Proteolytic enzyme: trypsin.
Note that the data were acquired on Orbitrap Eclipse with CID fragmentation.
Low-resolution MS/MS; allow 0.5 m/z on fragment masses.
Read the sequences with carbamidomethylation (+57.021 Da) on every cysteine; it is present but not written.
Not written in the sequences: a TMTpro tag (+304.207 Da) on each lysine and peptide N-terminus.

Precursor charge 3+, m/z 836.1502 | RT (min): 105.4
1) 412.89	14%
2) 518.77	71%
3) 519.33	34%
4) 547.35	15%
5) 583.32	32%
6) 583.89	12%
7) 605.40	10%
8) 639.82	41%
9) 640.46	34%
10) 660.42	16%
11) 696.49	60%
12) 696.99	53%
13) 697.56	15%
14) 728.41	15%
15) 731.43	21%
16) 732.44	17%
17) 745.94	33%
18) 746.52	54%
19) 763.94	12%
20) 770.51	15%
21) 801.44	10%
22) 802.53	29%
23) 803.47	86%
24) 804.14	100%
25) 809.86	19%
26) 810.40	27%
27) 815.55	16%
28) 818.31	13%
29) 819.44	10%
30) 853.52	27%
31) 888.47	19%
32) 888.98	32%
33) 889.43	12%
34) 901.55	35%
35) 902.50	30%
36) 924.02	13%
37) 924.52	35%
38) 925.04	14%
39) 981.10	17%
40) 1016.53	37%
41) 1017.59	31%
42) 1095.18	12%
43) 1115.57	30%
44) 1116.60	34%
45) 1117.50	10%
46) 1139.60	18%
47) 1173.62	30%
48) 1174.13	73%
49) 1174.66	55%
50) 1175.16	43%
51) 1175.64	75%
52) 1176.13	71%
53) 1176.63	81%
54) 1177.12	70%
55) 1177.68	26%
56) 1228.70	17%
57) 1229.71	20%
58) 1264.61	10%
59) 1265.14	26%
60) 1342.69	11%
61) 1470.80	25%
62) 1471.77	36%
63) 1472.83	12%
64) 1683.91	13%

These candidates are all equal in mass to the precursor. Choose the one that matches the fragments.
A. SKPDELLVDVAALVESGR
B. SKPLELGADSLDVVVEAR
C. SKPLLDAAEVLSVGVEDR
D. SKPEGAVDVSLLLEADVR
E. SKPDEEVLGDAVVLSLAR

A, that is, SKPDELLVDVAALVESGR.

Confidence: 0.99
Assignments: {"b9++": 803.47, "b4++": 518.77, "b7++": 696.49, "b6++": 639.82, "y10": 1016.53, "y9": 901.55, "b12++": 924.52, "b8++": 745.94, "b5++": 583.32, "b11++": 888.98, "y11": 1115.57, "y8": 802.53, "y14": 1470.80, "y7": 731.43, "y12": 1228.70, "y6": 660.42, "y5": 547.35, "b2++": 412.89}